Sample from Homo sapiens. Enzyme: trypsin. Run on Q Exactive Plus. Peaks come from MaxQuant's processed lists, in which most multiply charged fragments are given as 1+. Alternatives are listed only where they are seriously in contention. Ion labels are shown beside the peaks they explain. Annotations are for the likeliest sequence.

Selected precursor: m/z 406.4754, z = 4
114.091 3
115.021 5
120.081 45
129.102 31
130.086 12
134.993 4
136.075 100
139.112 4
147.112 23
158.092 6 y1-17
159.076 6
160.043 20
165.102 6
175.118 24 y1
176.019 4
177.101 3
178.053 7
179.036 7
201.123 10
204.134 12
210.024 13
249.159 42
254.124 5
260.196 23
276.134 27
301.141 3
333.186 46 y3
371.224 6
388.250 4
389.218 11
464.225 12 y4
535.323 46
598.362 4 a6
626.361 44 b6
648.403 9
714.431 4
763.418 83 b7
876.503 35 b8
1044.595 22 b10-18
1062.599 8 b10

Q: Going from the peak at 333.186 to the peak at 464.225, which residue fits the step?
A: The gap amounts to 131.039; the matching residue is methionine (M) at residue mass 131.040.

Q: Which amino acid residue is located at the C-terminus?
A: Arginine (R).

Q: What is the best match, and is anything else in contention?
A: RGDLAIHLVSPMGTR (99%)

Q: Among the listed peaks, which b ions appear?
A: b6, b7, b8 and b10.

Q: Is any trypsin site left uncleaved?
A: Uncut after R1; total 1.

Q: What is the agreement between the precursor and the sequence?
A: Since the calculated m/z is 406.4753, the error works out to +0.2 ppm.